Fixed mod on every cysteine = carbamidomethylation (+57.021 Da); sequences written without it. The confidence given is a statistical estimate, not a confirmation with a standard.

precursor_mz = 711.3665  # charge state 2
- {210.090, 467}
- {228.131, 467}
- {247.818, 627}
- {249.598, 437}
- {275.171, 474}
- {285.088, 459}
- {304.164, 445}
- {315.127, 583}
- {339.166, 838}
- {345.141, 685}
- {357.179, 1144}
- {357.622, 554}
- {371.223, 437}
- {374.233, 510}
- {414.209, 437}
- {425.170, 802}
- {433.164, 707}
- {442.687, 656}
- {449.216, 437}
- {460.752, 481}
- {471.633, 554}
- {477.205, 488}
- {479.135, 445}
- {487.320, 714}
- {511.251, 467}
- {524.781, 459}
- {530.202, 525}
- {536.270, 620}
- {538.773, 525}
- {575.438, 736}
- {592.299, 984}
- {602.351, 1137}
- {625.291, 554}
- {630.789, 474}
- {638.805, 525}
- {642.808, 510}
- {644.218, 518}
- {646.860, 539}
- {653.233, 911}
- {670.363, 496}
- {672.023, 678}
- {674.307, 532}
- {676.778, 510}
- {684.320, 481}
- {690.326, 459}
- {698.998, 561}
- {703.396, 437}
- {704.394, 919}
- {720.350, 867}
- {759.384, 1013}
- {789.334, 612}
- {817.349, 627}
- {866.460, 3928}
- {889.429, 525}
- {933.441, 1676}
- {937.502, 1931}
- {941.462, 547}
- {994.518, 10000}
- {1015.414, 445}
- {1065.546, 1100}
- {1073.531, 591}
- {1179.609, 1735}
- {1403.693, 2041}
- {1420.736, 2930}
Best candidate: ELNAGAYTDIVQK (99%)
PTMs: none
Theoretical neutral mass: 1420.7198 Da
Error: -1.0 ppm
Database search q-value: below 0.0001
Measured neutral mass: 1420.718 Da
Order taken from the database: E1-L2, Q12-K13
Peaks accounted for:
275.171 → y2
374.233 → y3
487.320 → y4
602.351 → y5
703.396 → y6
866.460 → y7
937.502 → y8
994.518 → y9
1065.546 → y10
1179.609 → y11
357.179 → b3
339.166 → b3-H2O
228.131 → int(LN)

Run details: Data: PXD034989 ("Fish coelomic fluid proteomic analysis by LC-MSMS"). The digest was prepared with trypsin. Acquired on timsTOF Pro.